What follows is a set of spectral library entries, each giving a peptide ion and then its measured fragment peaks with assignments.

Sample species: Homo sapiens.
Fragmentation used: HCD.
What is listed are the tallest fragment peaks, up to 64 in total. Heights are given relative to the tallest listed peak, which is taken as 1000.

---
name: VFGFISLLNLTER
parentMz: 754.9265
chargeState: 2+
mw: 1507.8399
ions:
  - [120.081, 789, "Imm-F"]
  - [166.965, 17]
  - [173.129, 15, "internal IS-CO"]
  - [175.119, 179, "y1"]
  - [177.102, 79, "internal FG-CO"]
  - [201.123, 36, "internal IS"]
  - [205.097, 127, "internal FG"]
  - [219.149, 624, "a2"]
  - [233.164, 52, "internal FI-CO"]
  - [247.144, 434, "b2"]
  - [259.144, 41]
  - [261.160, 16, "internal FI"]
  - [273.068, 33]
  - [273.159, 19]
  - [282.181, 19]
  - [287.211, 35]
  - [304.165, 583, "b3"]
  - [307.144, 72]
  - [315.205, 45]
  - [318.181, 70, "internal GFI"]
  - [319.074, 17]
  - [321.195, 50]
  - [324.170, 34]
  - [349.190, 57]
  - [352.165, 277, "internal FGF"]
  - [372.227, 21]
  - [373.185, 55]
  - [378.128, 39]
  - [385.256, 46]
  - [387.203, 60]
  - [388.183, 19, "y3-NH3"]
  - [405.208, 138, "y3"]
  - [417.248, 44]
  - [420.225, 18]
  - [423.238, 230, "a4"]
  - [437.254, 95]
  - [451.234, 70, "b4"]
  - [465.246, 65, "internal FGFI"]
  - [486.271, 67]
  - [491.305, 18]
  - [500.287, 17]
  - [518.293, 89, "y4"]
  - [534.270, 19]
  - [536.330, 27]
  - [615.309, 76, "y5-NH3"]
  - [632.335, 346, "y5"]
  - [651.345, 19, "b6"]
  - [666.392, 19]
  - [678.186, 33]
  - [714.396, 221]
  - [716.395, 16]
  - [728.399, 19, "y6-NH3"]
  - [730.392, 20]
  - [745.419, 515, "y6"]
  - [813.462, 21]
  - [858.505, 206, "y7"]
  - [927.529, 51, "y8-H2O"]
  - [928.504, 67, "y8-NH3"]
  - [945.534, 1000, "y8"]
  - [1040.609, 17, "y9-H2O"]
  - [1041.598, 18, "y9-NH3"]
  - [1058.618, 474, "y9"]
  - [1205.687, 63, "b11"]
  - [1262.712, 313, "y11"]
Estimated confidence: high

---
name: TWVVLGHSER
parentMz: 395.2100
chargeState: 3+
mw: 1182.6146
ions:
  - [110.072, 126, "Imm-H"]
  - [120.081, 61]
  - [129.066, 336]
  - [129.102, 111]
  - [130.065, 109]
  - [132.081, 331]
  - [158.082, 32]
  - [159.092, 204, "Imm-W"]
  - [167.093, 39, "internal GH-CO"]
  - [169.076, 32]
  - [170.060, 123]
  - [171.149, 540, "internal VV-CO"]
  - [175.119, 171, "y1"]
  - [178.061, 23]
  - [185.165, 130, "internal VL-CO"]
  - [186.128, 79]
  - [187.087, 308]
  - [195.088, 87, "internal GH"]
  - [197.107, 42]
  - [199.144, 277, "internal VV"]
  - [203.154, 28]
  - [213.160, 38, "internal VL"]
  - [215.118, 25]
  - [216.113, 30]
  - [222.128, 33]
  - [225.099, 34, "internal HS"]
  - [231.149, 219]
  - [241.133, 74]
  - [242.129, 24]
  - [243.112, 30]
  - [248.176, 135]
  - [255.625, 43, "y4-H2O(2+)"]
  - [258.160, 162]
  - [260.139, 668, "a2"]
  - [264.630, 240, "y4(2+)"]
  - [269.127, 28]
  - [270.122, 30, "b2-H2O"]
  - [275.622, 44]
  - [276.170, 32]
  - [284.135, 48, "y5-H2O(2+)"]
  - [286.155, 73, "y2-H2O"]
  - [288.134, 264, "b2"]
  - [293.140, 229, "y5(2+)"]
  - [304.162, 36, "y2"]
  - [308.171, 50, "internal LGH"]
  - [333.196, 117]
  - [340.677, 35, "y6-H2O(2+)"]
  - [349.683, 359, "y6(2+)"]
  - [355.854, 44]
  - [378.218, 74]
  - [391.193, 302, "y3"]
  - [399.217, 146, "y7(2+)"]
  - [448.751, 95, "y8(2+)"]
  - [511.227, 28, "y4-NH3"]
  - [528.253, 180, "y4"]
  - [533.779, 24]
  - [567.263, 29, "y5-H2O"]
  - [568.248, 43, "y5-NH3"]
  - [585.274, 922, "y5"]
  - [680.349, 32, "y6-H2O"]
  - [681.334, 63, "y6-NH3"]
  - [698.358, 1000, "y6"]
  - [797.426, 251, "y7"]
  - [896.497, 33, "y8"]
Estimated confidence: fairly high

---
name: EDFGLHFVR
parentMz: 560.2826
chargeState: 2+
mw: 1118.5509
ions:
  - [110.071, 168, "Imm-H"]
  - [120.072, 13]
  - [120.081, 384, "Imm-F"]
  - [143.117, 14]
  - [155.081, 11]
  - [158.092, 25, "y1-NH3"]
  - [173.092, 12]
  - [175.119, 292, "y1"]
  - [181.061, 63]
  - [199.071, 117]
  - [205.097, 47, "internal FG"]
  - [217.081, 91, "a2"]
  - [219.149, 30, "internal FV-CO"]
  - [223.107, 28]
  - [227.066, 159, "b2-H2O"]
  - [235.107, 37, "internal DF-CO"]
  - [245.076, 264, "b2"]
  - [247.144, 12, "internal FV"]
  - [251.149, 23, "internal LH"]
  - [263.102, 12, "internal DF"]
  - [274.187, 165, "y2"]
  - [279.661, 438, "y4(2+)"]
  - [285.134, 65, "internal HF"]
  - [290.160, 13]
  - [308.172, 47, "internal GLH"]
  - [313.138, 12]
  - [320.124, 41, "internal DFG"]
  - [336.203, 87, "y5(2+)"]
  - [346.139, 54]
  - [347.195, 37]
  - [364.713, 192, "y6(2+)"]
  - [366.190, 20]
  - [374.134, 160, "b3-H2O"]
  - [384.203, 21, "internal HFV"]
  - [392.143, 30, "b3"]
  - [404.226, 31, "y3-NH3"]
  - [421.255, 596, "y3"]
  - [427.245, 25]
  - [431.156, 178, "b4-H2O"]
  - [438.247, 662, "y7(2+)"]
  - [449.165, 55, "b4"]
  - [455.240, 45, "internal FGLH"]
  - [495.761, 113, "y8(2+)"]
  - [517.230, 11]
  - [534.253, 28, "a5"]
  - [541.286, 57, "y4-NH3"]
  - [542.272, 76]
  - [551.277, 623, "precursor-H2O(2+)"]
  - [558.314, 1000, "y4"]
  - [562.248, 28, "b5"]
  - [602.306, 31]
  - [653.302, 46]
  - [671.401, 197, "y5"]
  - [681.298, 95, "b6-H2O"]
  - [699.304, 49, "b6"]
  - [711.390, 35, "y6-NH3"]
  - [728.419, 667, "y6"]
  - [828.362, 38, "b7-H2O"]
  - [846.367, 36]
  - [858.455, 11, "y7-NH3"]
  - [875.486, 288, "y7"]
  - [927.434, 26, "b8-H2O"]
  - [945.431, 13]
  - [990.516, 77, "y8"]
Estimated confidence: high

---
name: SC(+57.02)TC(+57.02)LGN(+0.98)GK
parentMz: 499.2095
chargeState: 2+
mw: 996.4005
ions:
  - [101.072, 193]
  - [105.067, 1000]
  - [110.073, 58]
  - [119.083, 58]
  - [129.067, 132]
  - [129.103, 494, "y1-H2O"]
  - [130.087, 91, "y1-NH3"]
  - [131.083, 173]
  - [133.044, 123, "Imm-C(cam)"]
  - [136.077, 185]
  - [147.114, 164, "y1"]
  - [157.062, 50]
  - [157.098, 85]
  - [171.078, 86]
  - [173.130, 70]
  - [175.120, 60]
  - [186.089, 43]
  - [186.125, 67, "y2-H2O"]
  - [196.008, 74]
  - [204.136, 591, "y2"]
  - [213.034, 287]
  - [220.077, 189, "a2"]
  - [234.093, 70, "internal C(+57.02)T-CO"]
  - [235.146, 117]
  - [244.077, 57, "internal C(+57.02)T-H2O"]
  - [246.129, 73, "internal C(+57.02)L-CO"]
  - [248.072, 398, "b2"]
  - [258.111, 171]
  - [262.088, 231, "internal C(+57.02)T"]
  - [274.124, 52, "internal C(+57.02)L"]
  - [284.163, 52]
  - [301.153, 44, "y3-H2O"]
  - [315.205, 79]
  - [319.164, 335, "y3"]
  - [325.155, 43, "y6(2+)"]
  - [328.176, 91]
  - [336.639, 44]
  - [345.152, 114]
  - [358.175, 120, "y4-H2O"]
  - [366.674, 50, "y7-H2O(2+)"]
  - [372.226, 68]
  - [375.172, 56, "internal TC(+57.02)L"]
  - [376.186, 642, "y4"]
  - [401.185, 131]
  - [411.712, 112]
  - [429.249, 70]
  - [446.174, 65, "internal C(+57.02)LGN(+0.98)"]
  - [446.690, 53, "y8-H2O(2+)"]
  - [455.695, 59, "y8(2+)"]
  - [471.260, 75]
  - [489.271, 363, "y5"]
  - [542.298, 99]
  - [547.223, 117]
  - [631.293, 54]
  - [649.302, 351, "y6"]
  - [655.346, 161]
  - [657.322, 45]
  - [712.368, 189]
  - [732.340, 105, "y7-H2O"]
  - [734.338, 80]
  - [750.351, 750, "y7"]
  - [760.335, 47]
  - [796.391, 45]
  - [823.402, 67]
Estimated confidence: high